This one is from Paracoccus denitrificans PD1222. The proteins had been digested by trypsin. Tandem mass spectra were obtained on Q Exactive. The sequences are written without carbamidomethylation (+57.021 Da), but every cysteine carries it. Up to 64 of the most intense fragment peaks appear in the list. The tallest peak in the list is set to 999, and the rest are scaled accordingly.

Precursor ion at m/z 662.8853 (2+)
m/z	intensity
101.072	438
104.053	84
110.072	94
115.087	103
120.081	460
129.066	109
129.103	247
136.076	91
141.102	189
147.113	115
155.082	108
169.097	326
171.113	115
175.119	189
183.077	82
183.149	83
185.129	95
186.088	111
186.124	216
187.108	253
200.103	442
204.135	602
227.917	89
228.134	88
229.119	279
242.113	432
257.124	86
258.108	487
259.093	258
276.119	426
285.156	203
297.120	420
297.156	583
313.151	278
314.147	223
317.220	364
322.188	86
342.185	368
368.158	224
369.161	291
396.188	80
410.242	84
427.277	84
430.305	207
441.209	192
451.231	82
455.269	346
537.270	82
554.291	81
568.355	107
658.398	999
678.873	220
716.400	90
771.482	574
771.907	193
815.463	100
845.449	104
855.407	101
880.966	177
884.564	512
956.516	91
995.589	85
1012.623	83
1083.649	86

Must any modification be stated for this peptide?
Modifications to report: none.

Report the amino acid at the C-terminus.
K = lysine.

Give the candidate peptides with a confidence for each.
- SGPAQLLPMLIGK	99%

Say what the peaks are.
Q immonium 101.07, M immonium 104.05, y1-H2O 129.10, y1 147.11, y2-H2O 186.12, y2-NH3 187.11, y2 204.14, b3 242.11, a4 285.16, internal PAQ 297.16, b4 313.15, y3 317.22, internal LPM 342.19, internal PAQL 410.24, y4 430.31, b5 441.21, internal LLPM 455.27, b6-NH3 537.27, b6 554.29, y6 658.40, y7 771.48, y8 884.56, y9-NH3 995.59, y9 1012.62, y10 1083.65

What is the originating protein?
DNA polymerase III chi subunit, HolC (Pden_0904, A1B0H1), residues 12 to 24.